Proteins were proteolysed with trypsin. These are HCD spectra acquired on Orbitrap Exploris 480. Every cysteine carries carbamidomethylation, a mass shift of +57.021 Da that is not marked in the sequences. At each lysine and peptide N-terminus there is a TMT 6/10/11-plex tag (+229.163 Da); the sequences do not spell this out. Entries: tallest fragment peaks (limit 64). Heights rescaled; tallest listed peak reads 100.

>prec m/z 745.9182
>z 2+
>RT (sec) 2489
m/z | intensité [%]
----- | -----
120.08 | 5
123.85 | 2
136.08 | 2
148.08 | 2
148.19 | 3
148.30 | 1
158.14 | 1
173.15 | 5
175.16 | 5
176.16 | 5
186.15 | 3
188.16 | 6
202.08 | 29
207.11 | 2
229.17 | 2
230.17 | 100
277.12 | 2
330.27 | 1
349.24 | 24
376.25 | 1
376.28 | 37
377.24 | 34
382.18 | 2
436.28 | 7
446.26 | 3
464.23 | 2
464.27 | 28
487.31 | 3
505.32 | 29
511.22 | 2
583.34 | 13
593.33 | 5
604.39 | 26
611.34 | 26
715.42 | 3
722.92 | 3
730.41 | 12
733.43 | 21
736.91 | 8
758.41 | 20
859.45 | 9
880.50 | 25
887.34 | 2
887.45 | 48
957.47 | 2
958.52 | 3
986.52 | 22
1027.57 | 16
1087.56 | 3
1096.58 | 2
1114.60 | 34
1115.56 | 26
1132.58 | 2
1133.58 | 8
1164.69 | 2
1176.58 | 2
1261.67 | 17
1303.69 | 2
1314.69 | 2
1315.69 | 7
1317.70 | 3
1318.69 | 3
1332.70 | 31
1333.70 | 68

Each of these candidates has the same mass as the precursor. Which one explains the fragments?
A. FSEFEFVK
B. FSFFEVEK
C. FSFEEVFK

Answer B: FSFFEVEK.

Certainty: 0.99
Fragment matches:
230.17	cleaved tag
887.45	b(5)
376.28	y(1)
1114.60	y(7)
377.24	b(1)
505.32	y(2)
464.27	b(2)
611.34	b(3)
604.39	y(3)
1115.56	b(7)
880.50	y(5)
349.24	a(1)
986.52	b(6)
733.43	y(4)
758.41	b(4)
1027.57	y(6)
583.34	a(3)
730.41	a(4)
859.45	a(5)
736.91	parent-18^2+
436.28	a(2)
593.33	b(3)-18
120.08	F immonium
446.26	b(2)-18
1087.56	a(7)
487.31	y(2)-18
715.42	y(4)-18
1096.58	y(7)-18
382.18	SFF internal
511.22	SFFE internal
277.12	FE internal